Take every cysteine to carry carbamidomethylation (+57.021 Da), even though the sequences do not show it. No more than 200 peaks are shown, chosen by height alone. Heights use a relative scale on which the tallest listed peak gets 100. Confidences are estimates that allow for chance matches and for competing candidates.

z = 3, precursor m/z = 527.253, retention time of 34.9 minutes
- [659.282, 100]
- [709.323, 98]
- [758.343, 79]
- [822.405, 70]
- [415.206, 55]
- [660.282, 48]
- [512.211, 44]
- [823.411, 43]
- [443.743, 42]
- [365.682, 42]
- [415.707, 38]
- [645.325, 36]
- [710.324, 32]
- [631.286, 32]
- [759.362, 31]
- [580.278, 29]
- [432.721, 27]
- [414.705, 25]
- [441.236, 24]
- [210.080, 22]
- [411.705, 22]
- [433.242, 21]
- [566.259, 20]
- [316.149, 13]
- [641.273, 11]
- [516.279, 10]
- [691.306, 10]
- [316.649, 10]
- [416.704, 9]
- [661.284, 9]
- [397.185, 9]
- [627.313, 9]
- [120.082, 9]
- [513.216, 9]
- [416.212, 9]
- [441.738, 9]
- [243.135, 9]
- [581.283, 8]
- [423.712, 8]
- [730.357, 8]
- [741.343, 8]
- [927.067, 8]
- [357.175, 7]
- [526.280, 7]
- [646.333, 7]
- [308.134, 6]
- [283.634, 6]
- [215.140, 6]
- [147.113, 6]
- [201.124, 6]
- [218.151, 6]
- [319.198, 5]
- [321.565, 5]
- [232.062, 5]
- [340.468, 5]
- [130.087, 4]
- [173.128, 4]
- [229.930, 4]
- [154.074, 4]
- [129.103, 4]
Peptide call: STHADFVLEM(ox)NTAK
P(correct): 99%
Alternatives: none
Species: Homo sapiens
Measured neutral mass: 1578.737 Da
Order not fixed by the main ion series: S1-A4
What each peak is: immonium F at 120.082 | y1-H2O at 129.103 | y1-NH3 at 130.087 | y1 at 147.113 | y2-NH3 at 201.124 | int. LE-CO at 215.140 | y2 at 218.151 | int. LE at 243.135 | b3-H2O at 308.134 | y3 at 319.198 | b4 at 397.185 | y7(2+) at 411.705 | y4 at 433.242 | b5 at 512.211 | b5 isotope at 513.216 | y5-CH4SO at 516.279 | y5 at 580.278 | y5 isotope at 581.283 | b11(2+) at 631.286 | b6-H2O at 641.273 | y6-CH4SO at 645.325 | y6-CH4SO isotope at 646.333 | b6 at 659.282 | b6 isotope at 660.282 | b6 2nd isotope at 661.284 | y6-H2O at 691.306 | y6 at 709.323 | y6 isotope at 710.324 | a7 at 730.357 | b7 at 758.343 | y7 at 822.405 | y7 isotope at 823.411

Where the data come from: Material from Homo sapiens was analysed. Fragmentation used: HCD.